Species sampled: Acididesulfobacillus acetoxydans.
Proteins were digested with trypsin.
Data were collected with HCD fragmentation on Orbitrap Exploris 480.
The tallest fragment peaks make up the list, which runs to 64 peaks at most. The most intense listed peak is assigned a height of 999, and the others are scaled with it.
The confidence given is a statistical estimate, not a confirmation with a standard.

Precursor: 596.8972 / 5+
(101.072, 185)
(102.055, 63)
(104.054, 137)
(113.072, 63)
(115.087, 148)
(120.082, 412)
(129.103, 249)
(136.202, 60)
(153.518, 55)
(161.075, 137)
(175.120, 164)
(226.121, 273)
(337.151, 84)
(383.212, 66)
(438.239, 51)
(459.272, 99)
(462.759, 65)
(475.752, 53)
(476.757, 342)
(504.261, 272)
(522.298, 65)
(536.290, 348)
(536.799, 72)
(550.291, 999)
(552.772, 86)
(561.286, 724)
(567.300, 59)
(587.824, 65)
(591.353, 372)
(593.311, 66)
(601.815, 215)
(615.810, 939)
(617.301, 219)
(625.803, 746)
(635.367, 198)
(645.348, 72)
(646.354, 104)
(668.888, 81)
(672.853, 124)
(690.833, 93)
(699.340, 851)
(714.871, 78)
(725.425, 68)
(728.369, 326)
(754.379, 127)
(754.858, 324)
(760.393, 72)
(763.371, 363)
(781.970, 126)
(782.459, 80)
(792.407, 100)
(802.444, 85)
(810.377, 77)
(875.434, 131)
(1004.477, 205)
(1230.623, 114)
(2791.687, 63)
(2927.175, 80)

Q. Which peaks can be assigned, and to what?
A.
101.07 → immonium Q
102.06 → immonium E
104.05 → immonium M
120.08 → immonium F
175.12 → y1
226.12 → internal-PQ
383.21 → y6 2+
475.75 → y8 2+
476.76 → b8 2+
504.26 → y9 2+
522.30 → y4-NH3
550.29 → b9 2+
552.77 → y10-NH3 2+
561.29 → y10 2+
615.81 → b10 2+
625.80 → y11 2+
635.37 → b5
690.83 → y12-NH3 2+
699.34 → y12 2+
728.37 → b12 2+
754.86 → y13-NH3 2+
763.37 → y13 2+
1230.62 → b10

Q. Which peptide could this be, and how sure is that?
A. LVREHPGYFMPQQFENGANPEAHRR
Match confidence: 0.99
Also possible: none found

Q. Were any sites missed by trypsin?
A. 2: after R3 and R24.

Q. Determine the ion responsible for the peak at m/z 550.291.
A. m/z: 550.291 | Ion: b9 2+ | Description: the first 9 residues (LVREHPGYF), charge 2+

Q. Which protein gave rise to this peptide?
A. Cysteine synthase (DEACI_2343, A0A8S0XBV4), residues 135 to 159.